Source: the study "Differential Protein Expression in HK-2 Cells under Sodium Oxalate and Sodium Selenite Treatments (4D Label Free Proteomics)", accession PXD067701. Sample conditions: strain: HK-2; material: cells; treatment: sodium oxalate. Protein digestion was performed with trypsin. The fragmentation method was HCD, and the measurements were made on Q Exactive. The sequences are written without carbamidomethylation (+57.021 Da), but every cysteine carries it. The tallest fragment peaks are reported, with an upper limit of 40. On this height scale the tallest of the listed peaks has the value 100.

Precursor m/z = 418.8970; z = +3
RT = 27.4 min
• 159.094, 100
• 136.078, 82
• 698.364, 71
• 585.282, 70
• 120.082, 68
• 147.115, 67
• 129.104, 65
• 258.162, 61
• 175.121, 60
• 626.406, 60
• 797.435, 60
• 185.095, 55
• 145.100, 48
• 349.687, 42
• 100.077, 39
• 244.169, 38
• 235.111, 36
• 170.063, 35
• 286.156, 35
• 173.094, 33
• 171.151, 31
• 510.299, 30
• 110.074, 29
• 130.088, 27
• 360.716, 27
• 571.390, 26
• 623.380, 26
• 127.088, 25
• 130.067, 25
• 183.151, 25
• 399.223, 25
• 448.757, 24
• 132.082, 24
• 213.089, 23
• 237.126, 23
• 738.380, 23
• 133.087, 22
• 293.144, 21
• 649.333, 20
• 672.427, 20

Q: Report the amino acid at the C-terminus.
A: Arginine [R].

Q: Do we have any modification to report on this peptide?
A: Nope.

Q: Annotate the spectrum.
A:
- 159.09: Imm-W
- 698.36: y6
- 585.28: y5
- 175.12: y1
- 797.44: y7
- 145.10: a2
- 349.69: y6²⁺
- 286.16: y2-H2O
- 173.09: b2
- 110.07: Imm-H
- 399.22: y7²⁺
- 448.76: y8²⁺
- 293.14: y5²⁺

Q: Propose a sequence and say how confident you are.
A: ATWVVLGHSER
Chance of being right: 0.99
Could also be: nothing close